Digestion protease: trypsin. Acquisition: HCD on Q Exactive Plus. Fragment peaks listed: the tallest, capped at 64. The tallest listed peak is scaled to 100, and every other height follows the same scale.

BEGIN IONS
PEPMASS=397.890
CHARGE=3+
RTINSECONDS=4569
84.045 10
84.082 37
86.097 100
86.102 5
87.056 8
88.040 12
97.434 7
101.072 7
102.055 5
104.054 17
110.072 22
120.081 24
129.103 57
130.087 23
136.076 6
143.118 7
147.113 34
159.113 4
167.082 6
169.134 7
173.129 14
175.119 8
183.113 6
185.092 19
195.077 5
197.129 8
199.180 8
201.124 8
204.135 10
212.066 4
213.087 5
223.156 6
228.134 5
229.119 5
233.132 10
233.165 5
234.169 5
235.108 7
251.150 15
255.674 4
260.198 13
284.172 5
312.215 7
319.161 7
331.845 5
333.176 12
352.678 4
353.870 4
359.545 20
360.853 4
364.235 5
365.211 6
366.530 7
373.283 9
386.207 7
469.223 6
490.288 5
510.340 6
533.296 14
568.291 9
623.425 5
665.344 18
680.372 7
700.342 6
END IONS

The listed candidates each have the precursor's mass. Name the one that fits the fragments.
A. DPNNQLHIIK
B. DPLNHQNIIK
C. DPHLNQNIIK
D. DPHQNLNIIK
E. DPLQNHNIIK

Pick A, DPNNQLHIIK.

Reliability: 99%
Peaks accounted for:
84.045,Q-NH3 immonium
84.082,K-NH3 immonium
86.097,L/I immonium
87.056,N immonium
88.040,a1
101.072,Q immonium
110.072,H immonium
129.103,y1-H2O
130.087,y1-NH3
147.113,y1
185.092,a2
195.077,b2-H2O
213.087,b2
255.674,y4^2
260.198,y2
312.215,y5^2
359.545,y9^3
364.235,internal-LHI
373.283,y3
490.288,y8^2
510.340,y4
623.425,y5